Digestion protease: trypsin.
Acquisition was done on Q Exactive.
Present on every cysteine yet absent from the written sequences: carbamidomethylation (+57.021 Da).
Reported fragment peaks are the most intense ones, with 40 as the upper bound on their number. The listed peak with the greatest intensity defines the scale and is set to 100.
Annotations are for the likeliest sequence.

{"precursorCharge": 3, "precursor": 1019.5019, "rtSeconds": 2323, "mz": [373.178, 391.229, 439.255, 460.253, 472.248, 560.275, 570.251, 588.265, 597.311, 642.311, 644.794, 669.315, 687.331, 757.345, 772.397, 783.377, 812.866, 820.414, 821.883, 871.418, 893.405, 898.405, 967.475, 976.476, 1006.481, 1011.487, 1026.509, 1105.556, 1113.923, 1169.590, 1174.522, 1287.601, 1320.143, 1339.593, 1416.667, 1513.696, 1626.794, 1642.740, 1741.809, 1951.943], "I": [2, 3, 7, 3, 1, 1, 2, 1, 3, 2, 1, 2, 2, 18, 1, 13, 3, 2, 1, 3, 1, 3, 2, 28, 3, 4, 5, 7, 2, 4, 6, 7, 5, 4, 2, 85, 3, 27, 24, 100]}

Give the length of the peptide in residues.
Number of residues: 28.

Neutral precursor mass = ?
3055.484 Da; that is (m/z − 1.00728) times 3.

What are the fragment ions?
460.253  y4
597.311  y5
783.377  y7
898.405  y8
1011.487  y9
1174.522  y10
1287.601  y11
1513.696  y13
757.345  y13^2
1642.740  y14
821.883  y14^2
1741.809  y15
871.418  y15^2
1951.943  y17
976.476  y17^2
893.405  b9
1006.481  b10
1105.556  b11
812.866  y14-H2O^2
967.475  y17-H2O^2
439.255  PIVE internal

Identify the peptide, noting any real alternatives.
YAAISQDSGLVPIVEPEIM[Dioxidation]LDGEHGIDR
Est. probability: 0.90

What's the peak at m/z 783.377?
m/z 783.377: y7, the last 7 residues (GEHGIDR), charge 1+.

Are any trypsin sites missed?
No missed sites.

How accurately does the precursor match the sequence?
Calc. m/z 1019.5009, error +1.0 ppm.